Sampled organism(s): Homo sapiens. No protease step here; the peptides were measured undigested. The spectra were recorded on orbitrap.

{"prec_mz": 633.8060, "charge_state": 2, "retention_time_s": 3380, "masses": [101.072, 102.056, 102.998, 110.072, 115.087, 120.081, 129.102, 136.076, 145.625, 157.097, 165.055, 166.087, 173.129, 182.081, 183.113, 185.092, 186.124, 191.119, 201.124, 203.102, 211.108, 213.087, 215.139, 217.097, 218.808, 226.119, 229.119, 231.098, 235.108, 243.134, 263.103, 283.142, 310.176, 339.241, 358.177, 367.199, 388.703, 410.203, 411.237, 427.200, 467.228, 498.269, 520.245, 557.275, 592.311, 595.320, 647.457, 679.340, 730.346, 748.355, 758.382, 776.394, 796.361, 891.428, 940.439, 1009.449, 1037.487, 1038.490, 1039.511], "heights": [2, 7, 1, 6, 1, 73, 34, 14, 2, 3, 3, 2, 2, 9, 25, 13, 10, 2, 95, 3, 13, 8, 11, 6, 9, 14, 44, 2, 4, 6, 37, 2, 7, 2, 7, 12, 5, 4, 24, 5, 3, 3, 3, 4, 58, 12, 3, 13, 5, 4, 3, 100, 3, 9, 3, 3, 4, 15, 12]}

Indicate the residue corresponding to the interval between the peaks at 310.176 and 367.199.
The distance between the peaks is 57.023, which fits the residue mass of glycine (G), 57.021.

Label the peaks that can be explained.
182.081 [y1]; 310.176 [y2]; 367.199 [y3]; 592.311 [y5]; 679.340 [y6]; 776.394 [y7]; 388.703 [y7 2+]; 891.428 [y8]; 1038.490 [y9]; 229.119 [b2]; 758.382 [y7-H2O]; 211.108 [b2-H2O]; 358.177 [b3-H2O]; 102.056 [a1]; 201.124 [a2]; 157.097 [int PS-CO]; 185.092 [int PS]; 186.124 [int GK]; 213.087 [int DP]; 226.119 [int PQ]; 235.108 [int FD-CO]; 263.103 [int FD]; 283.142 [int PQG]; 410.203 [int PSPQ]; 411.237 [int PQGK]; 467.228 [int PSPQG]; 595.320 [int PSPQGK]; 101.072 [immonium Q]; 120.081 [immonium F]; 136.076 [immonium Y]

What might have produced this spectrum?
1. EVFDPSPQGKY (very high, 99%)